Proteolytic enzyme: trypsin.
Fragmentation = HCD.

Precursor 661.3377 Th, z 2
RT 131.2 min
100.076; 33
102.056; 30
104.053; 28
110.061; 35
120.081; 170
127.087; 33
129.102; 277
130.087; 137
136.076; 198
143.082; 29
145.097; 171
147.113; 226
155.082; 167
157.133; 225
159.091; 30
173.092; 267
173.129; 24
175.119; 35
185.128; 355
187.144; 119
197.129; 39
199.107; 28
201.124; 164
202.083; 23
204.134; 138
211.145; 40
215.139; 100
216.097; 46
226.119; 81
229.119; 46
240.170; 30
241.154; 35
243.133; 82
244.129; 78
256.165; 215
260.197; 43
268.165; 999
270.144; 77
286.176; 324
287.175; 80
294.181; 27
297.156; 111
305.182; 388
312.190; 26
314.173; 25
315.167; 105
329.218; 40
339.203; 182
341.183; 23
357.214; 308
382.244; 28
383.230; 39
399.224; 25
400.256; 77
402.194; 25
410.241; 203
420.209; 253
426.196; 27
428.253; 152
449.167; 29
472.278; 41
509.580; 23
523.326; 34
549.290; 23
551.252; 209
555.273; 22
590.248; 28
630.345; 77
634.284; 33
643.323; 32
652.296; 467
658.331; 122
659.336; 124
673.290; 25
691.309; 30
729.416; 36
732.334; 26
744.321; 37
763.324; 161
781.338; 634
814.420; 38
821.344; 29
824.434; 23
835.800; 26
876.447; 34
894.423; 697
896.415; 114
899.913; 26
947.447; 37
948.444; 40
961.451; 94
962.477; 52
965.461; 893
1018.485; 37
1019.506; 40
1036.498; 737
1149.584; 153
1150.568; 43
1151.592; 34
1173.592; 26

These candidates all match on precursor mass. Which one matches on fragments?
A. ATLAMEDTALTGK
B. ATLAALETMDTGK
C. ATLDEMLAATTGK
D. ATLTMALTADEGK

B, peptide ATLAALETMDTGK.

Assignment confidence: 0.99
Ions assigned:
immonium E: 102.056
immonium M: 104.053
y1-H2O: 129.102
y1-NH3: 130.087
internal AA: 143.082
a2: 145.097
y1: 147.113
b2-H2O: 155.082
internal LA-CO: 157.133
b2: 173.092
internal LA: 185.128
internal TL-CO: 187.144
internal TL-H2O: 197.129
y2: 204.134
internal TL: 215.139
internal LE: 243.133
internal LAA: 256.165
b3-H2O: 268.165
b3: 286.176
y3: 305.182
internal ALE: 314.173
a4: 329.218
b4-H2O: 339.203
b4: 357.214
a5: 400.256
y4-H2O: 402.194
b5-H2O: 410.241
y4: 420.209
b5: 428.253
internal TMDT: 449.167
b6-H2O: 523.326
y5: 551.252
y6-H2O: 634.284
y6: 652.296
y7-H2O: 763.324
y7: 781.338
y8: 894.423
y9-H2O: 947.447
y9-H2O isotope: 948.444
y9: 965.461
y10-H2O: 1018.485
y10: 1036.498
y11: 1149.584